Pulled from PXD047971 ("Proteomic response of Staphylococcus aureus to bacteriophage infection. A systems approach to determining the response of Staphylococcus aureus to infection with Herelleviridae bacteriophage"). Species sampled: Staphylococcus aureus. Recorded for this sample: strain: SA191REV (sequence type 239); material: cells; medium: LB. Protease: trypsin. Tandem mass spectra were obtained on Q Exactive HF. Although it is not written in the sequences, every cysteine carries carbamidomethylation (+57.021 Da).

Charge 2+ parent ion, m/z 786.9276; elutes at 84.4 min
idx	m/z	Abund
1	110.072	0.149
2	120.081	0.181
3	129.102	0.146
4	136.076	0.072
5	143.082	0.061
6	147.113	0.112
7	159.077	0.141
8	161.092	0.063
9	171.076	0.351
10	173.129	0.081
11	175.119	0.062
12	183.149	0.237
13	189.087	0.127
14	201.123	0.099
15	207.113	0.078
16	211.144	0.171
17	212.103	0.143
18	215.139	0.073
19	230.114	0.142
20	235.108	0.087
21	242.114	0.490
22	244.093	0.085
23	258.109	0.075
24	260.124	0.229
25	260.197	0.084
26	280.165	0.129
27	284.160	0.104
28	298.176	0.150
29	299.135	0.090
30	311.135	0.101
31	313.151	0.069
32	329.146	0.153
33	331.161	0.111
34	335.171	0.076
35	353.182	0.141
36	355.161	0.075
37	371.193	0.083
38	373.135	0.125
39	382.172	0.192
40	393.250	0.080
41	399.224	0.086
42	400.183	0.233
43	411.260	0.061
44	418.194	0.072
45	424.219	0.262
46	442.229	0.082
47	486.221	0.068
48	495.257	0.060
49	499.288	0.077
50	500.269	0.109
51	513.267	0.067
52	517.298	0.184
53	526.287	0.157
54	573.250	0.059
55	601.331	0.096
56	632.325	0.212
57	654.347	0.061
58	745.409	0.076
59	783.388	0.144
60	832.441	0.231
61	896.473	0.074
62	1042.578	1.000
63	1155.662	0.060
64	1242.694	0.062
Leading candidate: TSAASIPLSIDQELK 99%
PTMs: none
Precursor mass error: -0.0 ppm
Matched intensity: 72%
Backbone bonds with an ion: 11 of 14
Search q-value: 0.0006
Neutral mass: 1571.841 Da
Termini: one end was not made by the enzyme
Stretches of unproven order: T1-S2, P7-L8, Q12-E13
Fragment assignments: y1-H2O = 129.102, internal AA = 143.082, y1 = 147.113, internal SA = 159.077, a2 = 161.092, b2-H2O = 171.076, internal SI-CO = 173.129, internal IP-CO = 183.149, b2 = 189.087, internal SI = 201.123, internal IP = 211.144, internal SAA-H2O = 212.103, internal SAA = 230.114, b3-H2O = 242.114, internal DQ = 244.093, internal QE = 258.109, b3 = 260.124, y2 = 260.197, internal SIP-H2O = 280.165, internal SIP = 298.176, b4-H2O = 313.151, b4 = 331.161, internal QEL-H2O = 353.182, internal QEL = 371.193, internal DQE = 373.135, b5-H2O = 400.183, internal SIPL = 411.260, b5 = 418.194, internal IDQE = 486.221, y4-H2O = 499.288, y4-NH3 = 500.269, b6-H2O = 513.267, y4 = 517.298, internal PLSID = 526.287, y5 = 632.325, internal PLSIDQ = 654.347, y6 = 745.409, y7 = 832.441, y9 = 1042.578, y10 = 1155.662, y11 = 1242.694